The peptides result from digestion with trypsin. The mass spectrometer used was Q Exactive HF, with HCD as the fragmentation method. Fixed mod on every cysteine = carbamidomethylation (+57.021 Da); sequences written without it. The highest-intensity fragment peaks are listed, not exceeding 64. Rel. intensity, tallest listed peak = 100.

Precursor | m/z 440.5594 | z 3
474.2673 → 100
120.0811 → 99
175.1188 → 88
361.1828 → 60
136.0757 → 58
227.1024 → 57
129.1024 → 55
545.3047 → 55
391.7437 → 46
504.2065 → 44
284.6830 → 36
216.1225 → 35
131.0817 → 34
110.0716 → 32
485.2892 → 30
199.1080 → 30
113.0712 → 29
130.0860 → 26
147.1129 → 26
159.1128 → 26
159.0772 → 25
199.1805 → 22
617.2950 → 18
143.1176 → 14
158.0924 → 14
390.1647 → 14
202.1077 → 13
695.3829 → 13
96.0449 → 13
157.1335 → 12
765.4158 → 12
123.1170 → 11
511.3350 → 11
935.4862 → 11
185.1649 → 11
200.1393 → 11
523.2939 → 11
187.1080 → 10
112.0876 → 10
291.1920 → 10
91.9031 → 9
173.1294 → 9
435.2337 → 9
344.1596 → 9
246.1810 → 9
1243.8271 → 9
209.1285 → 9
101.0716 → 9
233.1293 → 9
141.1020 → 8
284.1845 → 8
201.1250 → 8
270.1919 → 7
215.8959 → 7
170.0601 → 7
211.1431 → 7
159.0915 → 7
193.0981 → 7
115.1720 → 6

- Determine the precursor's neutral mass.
  The value is 1318.656 Da, the product of (m/z − 1.00728) and 3.

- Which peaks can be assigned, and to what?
  175.12: y1
361.18: y3
474.27: y4
545.30: y5
935.49: y8
159.08: b2
158.09: y1-NH3
344.16: y3-NH3
131.08: a2
390.16: PEY internal
504.21: PEYN internal
617.30: PEYNI internal
112.09: immonium R-NH3
136.08: immonium Y

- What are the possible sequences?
  GTPEYNIALGER
ID confidence: secure, 99%

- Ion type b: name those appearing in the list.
  b2.

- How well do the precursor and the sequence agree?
  The calculated m/z equals 440.5579; accordingly, the error equals +3.5 ppm.

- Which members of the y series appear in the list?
  y1, y3, y4, y5 and y8.